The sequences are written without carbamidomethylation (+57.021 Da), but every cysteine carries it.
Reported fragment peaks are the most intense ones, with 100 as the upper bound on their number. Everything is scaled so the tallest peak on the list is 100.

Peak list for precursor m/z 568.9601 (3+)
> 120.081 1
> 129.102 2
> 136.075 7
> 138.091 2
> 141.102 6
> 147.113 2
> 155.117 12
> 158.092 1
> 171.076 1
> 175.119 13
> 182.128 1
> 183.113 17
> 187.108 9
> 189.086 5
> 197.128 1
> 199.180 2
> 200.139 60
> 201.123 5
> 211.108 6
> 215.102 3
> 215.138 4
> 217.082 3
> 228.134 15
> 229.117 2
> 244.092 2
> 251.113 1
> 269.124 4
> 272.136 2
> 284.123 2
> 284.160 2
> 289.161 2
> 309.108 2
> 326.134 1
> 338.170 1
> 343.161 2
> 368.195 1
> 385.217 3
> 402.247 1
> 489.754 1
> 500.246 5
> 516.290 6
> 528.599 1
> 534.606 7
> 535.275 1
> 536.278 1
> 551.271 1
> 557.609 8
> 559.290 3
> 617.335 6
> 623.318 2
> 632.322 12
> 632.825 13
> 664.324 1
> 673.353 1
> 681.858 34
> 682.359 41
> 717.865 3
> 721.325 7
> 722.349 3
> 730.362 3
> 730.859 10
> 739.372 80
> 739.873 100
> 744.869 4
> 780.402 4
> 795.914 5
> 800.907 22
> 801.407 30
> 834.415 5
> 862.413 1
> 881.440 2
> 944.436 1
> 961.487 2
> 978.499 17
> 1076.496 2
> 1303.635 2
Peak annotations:
y1 +R: 175.119
y2 +N: 289.161
y3 +L: 402.247
y4 +N: 516.290
y5 +T: 617.335
y6 +Y: 780.402
y7 +T: 881.440
y8 +P: 978.499
y8²⁺: 489.754
y10²⁺ +ER: 632.322
y11²⁺ +V: 681.858
y12²⁺ +D: 739.372
y13²⁺ +L: 795.914
b2 +NL: 228.134
b3 +D: 343.161
b11: 1303.635
y1-NH3: 158.092
y2-NH3: 272.136
y3-NH3: 385.217
y9-NH3²⁺: 559.290
y10-H2O²⁺: 623.318
y12-H2O²⁺: 730.362
y12-NH3²⁺: 730.859
b2-NH3: 211.108
b3-NH3: 326.134
a2: 200.139
int. DV-CO: 187.108
int. LD-CO: 201.123
int. DV: 215.102
int. LD: 229.117
int. DVER: 500.246
imm(Y): 136.075
y10²⁺ iso1: 632.825
y11²⁺ iso1: 682.359
y12²⁺ iso1: 739.873
Interpretation: NLDVERPTYTNLNR [confident, 99%]
Modified residues: none
Chemical formula: C72H117N23O25
Calculated monoisotopic mass: 1703.8591 Da
Precursor error: -0.4 ppm
Matched intensity: 73%
Backbone bonds with an ion: 12 of 13
Measured neutral mass: 1703.858 Da
Order taken from the database: E5-R6

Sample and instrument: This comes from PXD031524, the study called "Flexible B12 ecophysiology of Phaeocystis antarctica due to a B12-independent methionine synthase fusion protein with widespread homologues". Sample organism: Phaeocystis antarctica. For digestion, trypsin was used. The experiment used Q Exactive as its mass spectrometer.